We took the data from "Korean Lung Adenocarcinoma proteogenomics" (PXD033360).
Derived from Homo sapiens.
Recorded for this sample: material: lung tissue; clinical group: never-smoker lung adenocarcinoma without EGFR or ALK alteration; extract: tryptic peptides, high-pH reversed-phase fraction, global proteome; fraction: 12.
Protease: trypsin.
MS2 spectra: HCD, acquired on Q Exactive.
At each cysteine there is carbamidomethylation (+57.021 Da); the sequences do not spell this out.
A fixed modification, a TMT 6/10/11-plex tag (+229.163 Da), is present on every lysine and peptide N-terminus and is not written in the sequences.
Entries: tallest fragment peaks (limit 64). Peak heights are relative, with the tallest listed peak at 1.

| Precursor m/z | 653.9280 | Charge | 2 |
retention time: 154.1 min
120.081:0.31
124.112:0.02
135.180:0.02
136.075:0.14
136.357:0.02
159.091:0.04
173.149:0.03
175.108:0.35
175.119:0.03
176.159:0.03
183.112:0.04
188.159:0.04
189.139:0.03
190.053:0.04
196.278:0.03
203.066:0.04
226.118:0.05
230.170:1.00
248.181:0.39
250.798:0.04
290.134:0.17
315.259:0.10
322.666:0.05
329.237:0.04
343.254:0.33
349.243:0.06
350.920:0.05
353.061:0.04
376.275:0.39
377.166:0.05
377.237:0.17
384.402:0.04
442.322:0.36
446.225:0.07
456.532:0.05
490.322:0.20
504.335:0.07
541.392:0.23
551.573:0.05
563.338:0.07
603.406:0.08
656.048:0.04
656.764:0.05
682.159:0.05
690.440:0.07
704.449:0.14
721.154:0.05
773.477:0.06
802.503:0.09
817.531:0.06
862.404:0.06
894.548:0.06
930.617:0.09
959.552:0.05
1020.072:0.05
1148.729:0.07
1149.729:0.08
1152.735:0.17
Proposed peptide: FLLSLQK
Confidence: confident, 98%
Modified residues: only the fixed ones
Monoisotopic mass: 1305.8426 Da
Error: -0.9 ppm
Cleavages seen: 6 of 6
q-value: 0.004
Taxon: Homo sapiens
Measured neutral mass: 1305.841 Da
Stretches of unproven order: none
Marked peaks: tag ion at 230.170, y1 at 376.275, Imm-F at 120.081, b2 at 490.322, b1 at 377.237, y4 at 704.449, y6 at 930.617, b3 at 603.406, y2 at 504.335, b4 at 690.440, y5 at 817.531, a1 at 349.243